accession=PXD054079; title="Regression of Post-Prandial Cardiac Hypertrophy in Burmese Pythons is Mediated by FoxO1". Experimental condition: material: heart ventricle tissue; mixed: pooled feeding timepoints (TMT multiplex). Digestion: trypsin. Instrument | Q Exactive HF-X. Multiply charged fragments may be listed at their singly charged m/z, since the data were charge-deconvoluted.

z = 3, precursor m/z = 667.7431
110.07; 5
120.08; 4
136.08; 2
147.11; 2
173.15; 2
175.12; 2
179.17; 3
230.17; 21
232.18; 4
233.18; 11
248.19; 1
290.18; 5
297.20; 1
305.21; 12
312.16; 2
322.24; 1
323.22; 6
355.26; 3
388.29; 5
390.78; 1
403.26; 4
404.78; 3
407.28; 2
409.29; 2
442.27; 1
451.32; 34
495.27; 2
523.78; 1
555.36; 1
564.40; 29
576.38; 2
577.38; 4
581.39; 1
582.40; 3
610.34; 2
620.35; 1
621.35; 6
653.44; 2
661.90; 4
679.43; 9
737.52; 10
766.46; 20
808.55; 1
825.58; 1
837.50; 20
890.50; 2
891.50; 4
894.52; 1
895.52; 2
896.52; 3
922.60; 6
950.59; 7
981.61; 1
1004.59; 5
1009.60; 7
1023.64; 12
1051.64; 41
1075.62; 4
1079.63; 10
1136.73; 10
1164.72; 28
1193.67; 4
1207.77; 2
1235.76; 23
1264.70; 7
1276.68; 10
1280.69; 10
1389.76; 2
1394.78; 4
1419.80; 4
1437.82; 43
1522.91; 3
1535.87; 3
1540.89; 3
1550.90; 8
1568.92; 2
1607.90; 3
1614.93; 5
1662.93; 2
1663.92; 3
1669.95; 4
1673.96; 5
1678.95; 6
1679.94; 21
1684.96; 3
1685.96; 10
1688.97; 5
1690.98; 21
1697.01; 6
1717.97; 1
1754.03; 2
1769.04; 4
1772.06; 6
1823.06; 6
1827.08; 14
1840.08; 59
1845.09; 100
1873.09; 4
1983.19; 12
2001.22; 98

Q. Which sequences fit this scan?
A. [TMTpro]-K[TMTpro]ANELASDIK[TMTpro] (confidence 99%)

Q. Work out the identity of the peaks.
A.
whole tag 305.21
b2^2 404.78
y1 451.32
y2 564.40
b7^2 661.90
y3 679.43
b1 737.52
y4 766.46
b2 808.55
y5 837.50
b3 922.60
y6 950.59
a4 1023.64
b4 1051.64
y7 1079.63
a5 1136.73
b5 1164.72
y8 1193.67
a6 1207.77
b6 1235.76
y9 1264.70
b8-H2O 1419.80
b8 1437.82
a9 1522.91
b9 1550.90
parent 2001.22

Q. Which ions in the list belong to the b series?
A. b1, b2, b3, b4, b5, b6, b7, b8 and b9.